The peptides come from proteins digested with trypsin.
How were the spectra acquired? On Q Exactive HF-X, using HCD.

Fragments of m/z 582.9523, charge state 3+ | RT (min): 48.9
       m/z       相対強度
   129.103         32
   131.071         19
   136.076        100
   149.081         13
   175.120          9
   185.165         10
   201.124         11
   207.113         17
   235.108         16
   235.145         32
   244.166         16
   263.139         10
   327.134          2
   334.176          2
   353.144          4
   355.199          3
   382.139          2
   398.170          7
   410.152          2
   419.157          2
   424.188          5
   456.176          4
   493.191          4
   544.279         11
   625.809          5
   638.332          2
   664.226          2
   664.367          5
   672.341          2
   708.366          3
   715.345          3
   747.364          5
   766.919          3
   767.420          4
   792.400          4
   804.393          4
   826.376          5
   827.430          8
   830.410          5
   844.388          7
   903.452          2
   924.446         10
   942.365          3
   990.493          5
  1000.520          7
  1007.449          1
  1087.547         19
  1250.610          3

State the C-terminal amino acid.
It is lysine (K).

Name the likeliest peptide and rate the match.
#1 VYAYYPYYYKEPK	99%

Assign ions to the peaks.
| m/z | ion |
|---|---|
| 136.076 | immonium Y |
| 129.103 | y1-H2O |
| 235.145 | a2 |
| 1087.547 | y8 |
| 207.113 | internal-YA-CO |
| 235.108 | internal-YA |
| 244.166 | y2 |
| 544.279 | y8²⁺ |
| 263.139 | b2 |
| 827.430 | y6 |
| 844.388 | internal-PYYYKE |
| 398.170 | internal-YAY |
| 424.188 | internal-YYP |
| 990.493 | y7 |
| 664.367 | y5 |
| 625.809 | y9²⁺ |
| 355.199 | y3-H2O |
| 1250.610 | y9 |
| 715.345 | internal-PYYYK |
| 334.176 | b3 |
| 327.134 | internal-YY |